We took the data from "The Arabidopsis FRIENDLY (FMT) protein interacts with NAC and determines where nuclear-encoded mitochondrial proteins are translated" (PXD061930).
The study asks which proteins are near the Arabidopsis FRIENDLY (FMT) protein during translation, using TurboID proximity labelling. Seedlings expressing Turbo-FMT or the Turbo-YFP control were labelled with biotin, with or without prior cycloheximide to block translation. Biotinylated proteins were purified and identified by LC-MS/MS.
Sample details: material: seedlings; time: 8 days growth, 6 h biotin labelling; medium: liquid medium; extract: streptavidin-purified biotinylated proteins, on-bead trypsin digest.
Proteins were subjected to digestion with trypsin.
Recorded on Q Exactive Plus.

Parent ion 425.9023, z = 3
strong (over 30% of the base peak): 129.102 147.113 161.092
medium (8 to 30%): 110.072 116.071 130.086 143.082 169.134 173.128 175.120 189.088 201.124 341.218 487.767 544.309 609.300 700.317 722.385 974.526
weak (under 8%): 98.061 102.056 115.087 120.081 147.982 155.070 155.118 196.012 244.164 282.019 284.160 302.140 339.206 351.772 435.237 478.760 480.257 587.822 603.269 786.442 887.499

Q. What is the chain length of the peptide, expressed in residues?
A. 12 amino acid residues.

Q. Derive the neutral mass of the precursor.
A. Neutral mass: 1274.685 Da; formula: (m/z − 1.00728) × 3.

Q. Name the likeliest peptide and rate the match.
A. TSLSTSHSSLKK [99%]

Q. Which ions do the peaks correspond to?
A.
  147.11 y(1)
  786.44 y(7)
  887.50 y(8)
  974.53 y(9)
  487.77 y(9)++
  544.31 y(10)++
  587.82 y(11)++
  189.09 b(2)
  129.10 y(1)-H2O
  130.09 y(1)-NH3
  478.76 y(9)-H2O++
  284.16 b(3)-H2O
  161.09 a(2)
  110.07 imm H

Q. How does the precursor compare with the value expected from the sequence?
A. The calculated m/z comes out at 425.9016, for an error of +1.6 ppm.

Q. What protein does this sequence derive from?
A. Uncharacterized protein (At1g24160, A0A654EEG3), residues 340 to 351; the same sequence is also encoded elsewhere (other genes: 3).

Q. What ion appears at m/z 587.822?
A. That's y(11)++ at m/z 587.822, in other words the last 11 residues (SLSTSHSSLKK), charge 2+.